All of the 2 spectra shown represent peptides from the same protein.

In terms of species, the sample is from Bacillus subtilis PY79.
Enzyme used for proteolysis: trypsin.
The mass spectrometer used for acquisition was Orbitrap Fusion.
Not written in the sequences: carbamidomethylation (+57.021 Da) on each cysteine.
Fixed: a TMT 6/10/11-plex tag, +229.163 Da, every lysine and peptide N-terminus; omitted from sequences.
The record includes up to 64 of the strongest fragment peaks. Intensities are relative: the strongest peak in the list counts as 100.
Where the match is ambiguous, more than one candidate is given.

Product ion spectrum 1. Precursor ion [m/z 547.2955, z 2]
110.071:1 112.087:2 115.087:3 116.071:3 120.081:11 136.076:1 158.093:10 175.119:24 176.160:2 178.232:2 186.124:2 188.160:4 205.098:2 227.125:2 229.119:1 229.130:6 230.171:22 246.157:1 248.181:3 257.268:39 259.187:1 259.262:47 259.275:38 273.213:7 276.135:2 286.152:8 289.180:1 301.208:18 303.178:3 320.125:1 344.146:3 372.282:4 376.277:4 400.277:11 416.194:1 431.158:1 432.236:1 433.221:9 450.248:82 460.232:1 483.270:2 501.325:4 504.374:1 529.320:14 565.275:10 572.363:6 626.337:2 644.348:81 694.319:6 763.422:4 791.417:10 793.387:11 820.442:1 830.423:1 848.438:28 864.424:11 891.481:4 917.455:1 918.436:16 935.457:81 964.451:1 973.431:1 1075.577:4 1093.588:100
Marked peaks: 175.119 -> y(1) +R, 246.157 -> y(2) +A, 303.178 -> y(3) +G, 450.248 -> y(4) +F, 565.275 -> y(5) +D, 694.319 -> y(6) +E, 793.387 -> y(7) +V, 301.208 -> b(1) +A, 400.277 -> b(2) +V, 529.320 -> b(3) +E, 644.348 -> b(4) +D, 791.417 -> b(5) +F, 848.438 -> b(6) +G, 158.093 -> y(1)-NH3, 229.130 -> y(2)-NH3, 286.152 -> y(3)-NH3, 432.236 -> y(4)-H2O, 433.221 -> y(4)-NH3, 626.337 -> b(4)-H2O, 830.423 -> b(6)-H2O, 273.213 -> a(1), 372.282 -> a(2), 501.325 -> a(3), 763.422 -> a(5), 820.442 -> a(6), 1093.588 -> prec, 205.098 -> FG internal, 229.119 -> VE internal, 276.135 -> FGA internal, 320.125 -> DFG internal, 344.146 -> VED internal, 112.087 -> imm(R-NH3), 120.081 -> imm(F), 230.171 -> intact tag
Plausible peptides:
1. AVEDFGAR	0.99

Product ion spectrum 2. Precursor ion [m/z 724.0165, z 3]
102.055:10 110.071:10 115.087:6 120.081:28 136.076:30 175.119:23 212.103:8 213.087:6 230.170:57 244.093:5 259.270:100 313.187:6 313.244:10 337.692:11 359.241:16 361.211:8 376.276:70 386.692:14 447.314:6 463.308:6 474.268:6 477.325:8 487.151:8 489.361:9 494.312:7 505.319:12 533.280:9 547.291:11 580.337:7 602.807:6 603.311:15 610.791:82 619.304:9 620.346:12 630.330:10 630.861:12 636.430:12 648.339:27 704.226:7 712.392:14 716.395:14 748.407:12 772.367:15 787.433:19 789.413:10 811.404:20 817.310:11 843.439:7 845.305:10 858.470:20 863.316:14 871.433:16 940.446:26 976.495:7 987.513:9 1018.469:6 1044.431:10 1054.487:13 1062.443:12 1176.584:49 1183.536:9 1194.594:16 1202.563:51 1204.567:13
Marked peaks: 175.119 -> y(1) +R, 359.241 -> y(3) +AL, 474.268 -> y(4) +D, 603.311 -> y(5) +E, 716.395 -> y(6) +I, 787.433 -> y(7) +A, 858.470 -> y(8) +A, 987.513 -> y(9) +E, 361.211 -> b(1) +M, 547.291 -> b(2) +W, 648.339 -> b(3) +T, 811.404 -> b(4) +Y, 940.446 -> b(5) +E, 1054.487 -> b(6) +N, 1183.536 -> b(7) +E, 630.330 -> b(3)-H2O, 620.346 -> a(3), 102.055 -> imm(E), 136.076 -> imm(Y), 230.170 -> intact tag
Plausible peptides:
1. MWTYENEEAAIEDALR	0.99

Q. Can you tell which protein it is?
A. Leucine dehydrogenase (yqiT, P54531).

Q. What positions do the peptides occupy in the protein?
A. MWTYENEEAAIEDALR (45-60), AVEDFGAR (212-219).

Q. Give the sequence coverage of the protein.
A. Coverage by residue: 24 of 364 (7%).